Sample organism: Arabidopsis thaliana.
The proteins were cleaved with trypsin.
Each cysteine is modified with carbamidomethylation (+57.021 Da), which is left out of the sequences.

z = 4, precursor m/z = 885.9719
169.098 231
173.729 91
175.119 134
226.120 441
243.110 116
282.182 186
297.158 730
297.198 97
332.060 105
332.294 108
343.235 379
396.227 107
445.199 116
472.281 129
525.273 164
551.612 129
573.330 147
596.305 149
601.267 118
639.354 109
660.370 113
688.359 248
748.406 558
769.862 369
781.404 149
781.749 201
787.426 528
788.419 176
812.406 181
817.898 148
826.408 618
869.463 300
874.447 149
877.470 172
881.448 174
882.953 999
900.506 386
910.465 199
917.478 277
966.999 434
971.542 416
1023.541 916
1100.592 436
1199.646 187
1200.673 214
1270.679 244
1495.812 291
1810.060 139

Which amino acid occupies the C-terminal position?
Lysine, i.e. K.

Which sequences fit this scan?
- KESSNVVHDVSNQNLLPAIPQAVEAIVDTEPVK: confident, 99%

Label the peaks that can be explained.
169.098	internal-PA
226.120	internal-PQ
243.110	internal-NQ
282.182	internal-LPA
297.158	internal-PQA
343.235	y3
396.227	internal-PQAV
472.281	y4
573.330	y5
596.305	internal-PQAVEA
688.359	y6
748.406	y14^2
769.862	b14^2
781.404	b22^3
787.426	y7
817.898	b15-NH3^2
826.408	b15^2
874.447	b16-NH3^2
881.448	b8
882.953	b16^2
900.506	y8
966.999	b18^2
971.542	y9
1023.541	b19^2
1100.592	y10
1199.646	y11
1270.679	y12
1495.812	y14